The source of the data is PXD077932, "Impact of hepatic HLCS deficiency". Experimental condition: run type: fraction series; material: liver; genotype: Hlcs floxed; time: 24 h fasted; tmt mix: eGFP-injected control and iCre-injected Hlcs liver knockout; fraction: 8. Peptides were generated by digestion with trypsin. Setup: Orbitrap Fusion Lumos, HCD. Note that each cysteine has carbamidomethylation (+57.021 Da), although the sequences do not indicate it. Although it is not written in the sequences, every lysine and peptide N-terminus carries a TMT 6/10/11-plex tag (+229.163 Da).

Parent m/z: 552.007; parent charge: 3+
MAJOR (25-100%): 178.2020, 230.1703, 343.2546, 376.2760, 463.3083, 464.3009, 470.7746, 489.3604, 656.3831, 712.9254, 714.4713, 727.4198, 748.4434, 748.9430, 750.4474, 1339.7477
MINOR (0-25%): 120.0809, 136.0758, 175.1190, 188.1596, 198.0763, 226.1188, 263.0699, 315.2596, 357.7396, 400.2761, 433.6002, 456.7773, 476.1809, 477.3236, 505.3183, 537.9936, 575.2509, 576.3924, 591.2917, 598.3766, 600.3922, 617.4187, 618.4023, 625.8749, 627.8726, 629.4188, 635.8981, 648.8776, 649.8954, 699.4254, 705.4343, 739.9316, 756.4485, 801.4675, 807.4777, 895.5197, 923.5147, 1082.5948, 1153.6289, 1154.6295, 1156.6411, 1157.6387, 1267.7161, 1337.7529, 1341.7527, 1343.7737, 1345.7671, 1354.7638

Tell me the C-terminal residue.
That is lysine (K).

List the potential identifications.
LGPTEGRPQLK - 99%

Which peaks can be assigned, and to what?
376.2760 y1 | 489.3604 y2 | 617.4187 y3 | 714.4713 y4 | 357.7396 y4^2 | 464.3009 y6^2 | 627.8726 y9^2 | 656.3831 y10^2 | 343.2546 b1 | 400.2761 b2 | 598.3766 b4 | 727.4198 b5 | 470.7746 b7^2 | 600.3922 y3-NH3 | 923.5147 b7-NH3 | 315.2596 a1 | 699.4254 a5 | 230.1703 whole tag

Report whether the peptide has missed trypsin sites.
No missed cleavages.

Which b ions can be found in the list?
b1, b2, b4, b5 and b7.